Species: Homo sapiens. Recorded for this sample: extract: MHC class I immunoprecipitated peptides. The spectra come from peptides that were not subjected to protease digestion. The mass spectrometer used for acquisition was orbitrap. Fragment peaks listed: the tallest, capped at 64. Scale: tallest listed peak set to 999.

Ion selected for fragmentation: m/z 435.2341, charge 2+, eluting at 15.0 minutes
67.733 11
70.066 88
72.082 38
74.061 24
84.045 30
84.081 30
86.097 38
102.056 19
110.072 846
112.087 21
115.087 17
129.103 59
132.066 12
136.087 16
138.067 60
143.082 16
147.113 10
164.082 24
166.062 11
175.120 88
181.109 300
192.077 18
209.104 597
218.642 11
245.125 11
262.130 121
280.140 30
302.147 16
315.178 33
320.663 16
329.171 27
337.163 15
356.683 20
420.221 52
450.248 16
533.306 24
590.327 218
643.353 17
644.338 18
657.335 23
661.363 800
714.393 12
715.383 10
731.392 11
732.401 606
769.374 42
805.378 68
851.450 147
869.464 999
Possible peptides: {"HAAGITGSR": "near certain"}
Mods: none
Formula: C35H60N14O12
Monoisotopic mass: 868.4515 Da
Precursor error: +2.5 ppm
Backbone bonds with an ion: 6 of 8
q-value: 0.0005
Source protein: Ubiquitin carboxyl-terminal hydrolase 19 (USP19, O94966)
Protein positions: 67-75
Order not fixed by the main ion series: T6-S8
Fragment ions:
| m/z | ion |
|---|---|
| 175.12 | y1 |
| 420.22 | y4 |
| 533.31 | y5 |
| 590.33 | y6 |
| 661.36 | y7 |
| 732.40 | y8 |
| 209.10 | b2 |
| 280.14 | b3 |
| 337.16 | b4 |
| 450.25 | b5 |
| 245.13 | y2-NH3 |
| 302.15 | y3-NH3 |
| 643.35 | y7-H2O |
| 644.34 | y7-NH3 |
| 714.39 | y8-H2O |
| 262.13 | b3-H2O |
| 181.11 | a2 |
| 869.46 | precursor |
| 115.09 | int. AA-CO |
| 143.08 | int. AA |
| 74.06 | immonium T |
| 86.10 | immonium L/I |
| 110.07 | immonium H |
| 112.09 | immonium R-NH3 |